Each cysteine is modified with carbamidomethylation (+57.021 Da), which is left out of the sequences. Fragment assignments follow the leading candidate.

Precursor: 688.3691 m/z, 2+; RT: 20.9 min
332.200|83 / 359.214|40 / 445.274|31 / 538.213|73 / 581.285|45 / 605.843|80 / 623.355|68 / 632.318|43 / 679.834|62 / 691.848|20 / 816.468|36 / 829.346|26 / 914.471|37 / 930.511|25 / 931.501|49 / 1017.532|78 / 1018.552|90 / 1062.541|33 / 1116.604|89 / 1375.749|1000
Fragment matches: y3 +QGK at 332.200, y4 +I at 445.274, y8 at 816.468, y9 +N at 930.511, y10 +S at 1017.532, y11 +V at 1116.604, b3 +MKV at 359.214, parent at 1375.749
Putative IDs: {"MKVSNATQAIQGK": 0.90}
Modified residues: none | Matched intensity: 69% | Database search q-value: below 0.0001 | Protein's organism: Flavobacterium johnsoniae | Measured neutral mass: 1374.724 Da

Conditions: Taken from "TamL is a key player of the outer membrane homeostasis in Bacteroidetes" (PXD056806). The sample is from Flavobacterium johnsoniae. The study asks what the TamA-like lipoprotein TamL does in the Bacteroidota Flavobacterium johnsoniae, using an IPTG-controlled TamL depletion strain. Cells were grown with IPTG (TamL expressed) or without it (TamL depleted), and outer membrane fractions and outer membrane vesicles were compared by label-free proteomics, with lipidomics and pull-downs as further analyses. Proteins were cut into peptides with trypsin. The peptides were measured on timsTOF Pro.